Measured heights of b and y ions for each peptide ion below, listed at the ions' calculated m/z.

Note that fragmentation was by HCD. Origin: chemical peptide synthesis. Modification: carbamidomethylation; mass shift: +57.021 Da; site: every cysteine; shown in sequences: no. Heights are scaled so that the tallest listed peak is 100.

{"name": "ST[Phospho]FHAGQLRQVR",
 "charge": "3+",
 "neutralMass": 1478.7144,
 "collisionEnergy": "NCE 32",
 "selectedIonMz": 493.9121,
 "data": [[175.119, 6, "y1"], [402.246, 2, "y3"], [428.759, 24, "y7++"], [464.278, 84, "y8++"], [532.807, 100, "y9++"], [606.341, 29, "y10++"]]}

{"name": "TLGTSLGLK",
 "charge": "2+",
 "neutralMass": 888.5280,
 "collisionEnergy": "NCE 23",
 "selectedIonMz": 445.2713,
 "data": [[215.139, 24, "b2"], [272.160, 2, "b3"], [317.218, 1, "y3"], [394.747, 4, "y8++"], [517.334, 2, "y5"], [618.382, 3, "y6"], [675.404, 100, "y7"], [788.488, 4, "y8"]]}

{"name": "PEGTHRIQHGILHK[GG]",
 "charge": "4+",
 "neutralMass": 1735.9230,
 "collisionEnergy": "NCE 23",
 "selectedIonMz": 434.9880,
 "data": [[227.103, 26, "b2"], [256.153, 4, "y3++"], [261.156, 24, "y1"], [312.695, 11, "y4++"], [341.206, 15, "y5++"], [352.849, 37, "b9+++"], [371.856, 30, "b10+++"], [398.215, 12, "y2"], [409.551, 17, "b11+++"], [409.735, 13, "y6++"], [447.246, 7, "b12+++"], [451.593, 6, "y10+++"], [460.241, 13, "b8++"], [485.276, 19, "y11+++"], [492.932, 23, "b13+++"], [504.283, 100, "y12+++"], [511.299, 20, "y3"], [528.770, 25, "b9++"], [547.297, 94, "y13+++"], [557.281, 28, "b10++"], [613.823, 20, "b11++"], [624.383, 16, "y4"], [670.365, 33, "b12++"], [681.404, 18, "y5"], [727.410, 8, "y11++"], [738.895, 12, "b13++"]]}

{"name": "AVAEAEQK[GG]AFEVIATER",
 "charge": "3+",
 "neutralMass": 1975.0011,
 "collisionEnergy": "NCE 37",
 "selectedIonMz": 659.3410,
 "data": [[171.113, 80, "b2"], [175.119, 40, "y1"], [242.150, 21, "b3"], [304.162, 9, "y2"], [371.193, 15, "b4"], [405.209, 31, "y3"], [442.230, 11, "b5"], [476.246, 90, "y4"], [571.272, 13, "b6"], [589.330, 100, "y5"], [688.399, 70, "y6"], [699.331, 6, "b7"], [817.441, 71, "y7"], [941.469, 3, "b8"], [964.510, 80, "y8"], [1012.506, 4, "b9"], [1035.547, 80, "y9"], [1277.685, 21, "y10"], [1288.617, 3, "b11"], [1405.743, 5, "y11"]]}

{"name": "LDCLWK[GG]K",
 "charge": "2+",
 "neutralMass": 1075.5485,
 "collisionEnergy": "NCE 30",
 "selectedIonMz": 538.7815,
 "data": [[147.113, 22, "y1"], [229.118, 36, "b2"], [389.149, 53, "b3"], [389.251, 47, "y2"], [424.726, 28, "y5++"], [482.239, 17, "y6++"], [502.233, 6, "b4"], [575.330, 100, "y3"], [688.312, 3, "b5"], [688.414, 44, "y4"], [848.445, 66, "y5"], [930.450, 4, "b6"], [963.472, 64, "y6"]]}

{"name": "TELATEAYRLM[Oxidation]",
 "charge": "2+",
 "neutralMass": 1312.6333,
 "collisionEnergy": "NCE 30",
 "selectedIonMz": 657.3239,
 "data": [[166.053, 6, "y1"], [231.098, 100, "b2"], [279.137, 6, "y2"], [344.182, 37, "b3"], [415.219, 11, "b4"], [435.238, 10, "y3"], [450.218, 3, "y7++"], [516.266, 4, "b5"], [598.302, 20, "y4"], [645.309, 2, "b6"], [669.339, 31, "y5"], [798.381, 32, "y6"], [899.429, 64, "y7"], [970.466, 48, "y8"], [1035.510, 4, "b9"], [1083.550, 28, "y9"], [1148.595, 3, "b10"]]}

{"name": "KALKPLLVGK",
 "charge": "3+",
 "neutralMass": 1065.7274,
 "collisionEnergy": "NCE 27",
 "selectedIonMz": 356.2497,
 "data": [[147.113, 33, "y1"], [200.139, 5, "b2"], [204.134, 100, "y2"], [208.647, 5, "y4++"], [269.689, 8, "b5++"], [303.203, 85, "y3"], [313.223, 23, "b3"], [313.715, 64, "y6++"], [326.231, 8, "b6++"], [377.763, 33, "y7++"], [382.773, 8, "b7++"], [416.287, 80, "y4"], [434.305, 10, "y8++"], [441.318, 21, "b4"], [469.823, 82, "y9++"], [529.371, 26, "y5"], [626.424, 87, "y6"], [651.455, 5, "b6"], [754.519, 15, "y7"], [764.539, 5, "b7"]]}

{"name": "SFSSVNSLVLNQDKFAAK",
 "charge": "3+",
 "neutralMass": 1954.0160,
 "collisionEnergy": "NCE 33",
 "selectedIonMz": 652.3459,
 "data": [[147.113, 38, "y1"], [218.150, 34, "y2"], [235.108, 76, "b2"], [289.187, 19, "y3"], [322.140, 16, "b3"], [436.255, 28, "y4"], [517.785, 12, "y9++"], [564.350, 22, "y5"], [567.319, 20, "y10++"], [667.377, 20, "y12++"], [679.377, 13, "y6"], [724.399, 40, "y13++"], [773.933, 24, "y14++"], [807.436, 17, "y7"], [817.449, 38, "y15++"], [860.965, 77, "y16++"], [921.479, 83, "y8"], [1034.563, 100, "y9"], [1133.631, 72, "y10"], [1246.715, 16, "y11"], [1333.747, 16, "y12"], [1447.790, 13, "y13"]]}

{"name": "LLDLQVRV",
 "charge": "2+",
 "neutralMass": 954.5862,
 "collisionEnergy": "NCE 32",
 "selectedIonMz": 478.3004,
 "data": [[118.086, 13, "y1"], [227.175, 13, "b2"], [274.187, 6, "y2"], [342.202, 11, "b3"], [373.256, 6, "y3"], [501.314, 13, "y4"], [614.398, 27, "y5"], [729.425, 100, "y6"], [842.509, 25, "y7"]]}

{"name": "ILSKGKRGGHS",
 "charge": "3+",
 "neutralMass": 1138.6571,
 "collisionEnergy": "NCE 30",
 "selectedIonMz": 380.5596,
 "data": [[106.050, 4, "y1"], [227.175, 7, "b2"], [243.109, 3, "y2"], [349.688, 7, "y7++"], [413.736, 38, "y8++"], [457.252, 100, "y9++"], [513.794, 67, "y10++"], [517.815, 3, "b10++"], [698.369, 37, "y7"], [826.464, 6, "y8"], [913.496, 3, "y9"]]}

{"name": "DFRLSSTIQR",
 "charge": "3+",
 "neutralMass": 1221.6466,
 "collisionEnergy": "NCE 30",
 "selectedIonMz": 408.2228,
 "data": [[175.119, 32, "y1"], [208.634, 8, "y3++"], [210.106, 6, "b3++"], [259.158, 2, "y4++"], [263.103, 3, "b2"], [303.178, 100, "y2"], [310.164, 4, "b5++"], [416.262, 80, "y3"], [419.204, 35, "b3"], [480.783, 22, "y8++"], [517.309, 36, "y4"], [532.288, 16, "b4"], [554.317, 9, "y9++"], [604.341, 26, "y5"], [619.320, 20, "b5"], [691.373, 7, "y6"], [706.352, 14, "b6"], [807.400, 15, "b7"]]}

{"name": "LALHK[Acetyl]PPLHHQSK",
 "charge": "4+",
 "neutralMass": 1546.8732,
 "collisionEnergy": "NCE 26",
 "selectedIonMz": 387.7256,
 "data": [[147.113, 10, "y1"], [185.128, 16, "b2"], [234.145, 5, "y2"], [250.135, 6, "y4++"], [315.175, 2, "y8+++"], [318.664, 13, "y5++"], [351.719, 1, "b6++"], [362.203, 5, "y3"], [371.877, 2, "y9+++"], [417.563, 99, "y10+++"], [423.733, 16, "y7++"], [435.271, 2, "b4"], [455.258, 55, "y11+++"], [472.259, 57, "y8++"], [478.937, 100, "y12+++"], [499.262, 17, "y4"], [557.312, 43, "y9++"], [605.377, 5, "b5"], [625.841, 28, "y10++"], [636.321, 16, "y5"], [749.405, 2, "y6"], [799.482, 2, "b7"], [846.458, 11, "y7"], [943.511, 18, "y8"]]}